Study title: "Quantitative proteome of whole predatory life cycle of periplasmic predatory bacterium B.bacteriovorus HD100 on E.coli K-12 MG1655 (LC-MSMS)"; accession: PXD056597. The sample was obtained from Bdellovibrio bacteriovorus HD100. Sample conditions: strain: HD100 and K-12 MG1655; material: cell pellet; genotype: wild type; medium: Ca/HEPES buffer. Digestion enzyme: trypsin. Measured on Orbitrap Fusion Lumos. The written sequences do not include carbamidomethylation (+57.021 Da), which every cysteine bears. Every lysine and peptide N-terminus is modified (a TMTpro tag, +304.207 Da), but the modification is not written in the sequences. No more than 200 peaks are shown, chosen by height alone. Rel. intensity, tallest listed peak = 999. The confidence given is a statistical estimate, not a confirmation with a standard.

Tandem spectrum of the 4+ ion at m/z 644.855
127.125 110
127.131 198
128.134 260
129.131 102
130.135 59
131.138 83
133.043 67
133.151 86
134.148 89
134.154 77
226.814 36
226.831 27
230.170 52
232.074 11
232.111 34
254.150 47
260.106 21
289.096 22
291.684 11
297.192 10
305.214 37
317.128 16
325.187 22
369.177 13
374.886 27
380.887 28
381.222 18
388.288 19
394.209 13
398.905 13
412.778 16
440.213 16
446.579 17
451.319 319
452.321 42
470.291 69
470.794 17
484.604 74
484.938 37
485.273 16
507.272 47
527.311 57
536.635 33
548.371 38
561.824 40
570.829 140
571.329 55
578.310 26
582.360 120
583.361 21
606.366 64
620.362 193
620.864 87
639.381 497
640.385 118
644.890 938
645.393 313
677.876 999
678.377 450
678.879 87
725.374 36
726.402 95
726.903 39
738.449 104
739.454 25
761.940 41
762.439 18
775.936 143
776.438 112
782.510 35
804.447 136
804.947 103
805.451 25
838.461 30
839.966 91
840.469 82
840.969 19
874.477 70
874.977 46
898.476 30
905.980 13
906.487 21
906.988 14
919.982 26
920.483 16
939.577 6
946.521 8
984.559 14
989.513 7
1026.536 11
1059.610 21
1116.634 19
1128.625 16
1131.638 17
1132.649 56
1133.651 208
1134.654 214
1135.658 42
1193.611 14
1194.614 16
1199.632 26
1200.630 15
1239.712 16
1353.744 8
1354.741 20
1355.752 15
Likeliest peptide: SKDNSVDPVGACVGMK
Confidence: 0.99
Cleavages seen: 14 of 15
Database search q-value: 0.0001
Protein: Transcription termination/antitermination protein NusA (nusA, Q6MMS7)
Location: 245-260
Protein's organism: Bdellovibrio bacteriovorus
Order taken from the database: S1-K2
Assignments:
ion	m/z
reporter ion	127.125
reporter ion	127.131
reporter ion	128.134
reporter ion	129.131
reporter ion	130.135
reporter ion	131.138
imm C(cam)	133.043
reporter ion	133.151
reporter ion	134.148
reporter ion	134.154
internal-AC	232.074
internal-CV-28	232.111
internal-PVG	254.150
internal-CV	260.106
internal-GAC	289.096
y2(2+)	291.684
cleaved tag	305.214
internal-CVG	317.128
internal-PVGA	325.187
internal-DPVG	369.177
b2(2+)	412.778
y1	451.319
y1 M+1	452.321
b3(2+)	470.291
b3(2+) M+1	470.794
b4(2+)	527.311
b5-18(2+)	561.824
b5(2+)	570.829
b5(2+) M+1	571.329
y2	582.360
y2 M+1	583.361
b6(2+)	620.362
b6(2+) M+1	620.864
y3	639.381
y3 M+1	640.385
b7(2+)	677.876
b7(2+) M+1	678.377
b7(2+) M+2	678.879
b8(2+)	726.402
b8(2+) M+1	726.903
y4	738.449
y4 M+1	739.454
b9(2+)	775.936
b9(2+) M+1	776.438
b10(2+)	804.447
b10(2+) M+1	804.947
b10(2+) M+2	805.451
b11(2+)	839.966
b11(2+) M+1	840.469
b11(2+) M+2	840.969
y5	898.476
b12(2+)	919.982
b12(2+) M+1	920.483
b3	939.577
b14-17(2+)	989.513
y7	1026.536
b6	1239.712
b7	1354.741
b7 M+1	1355.752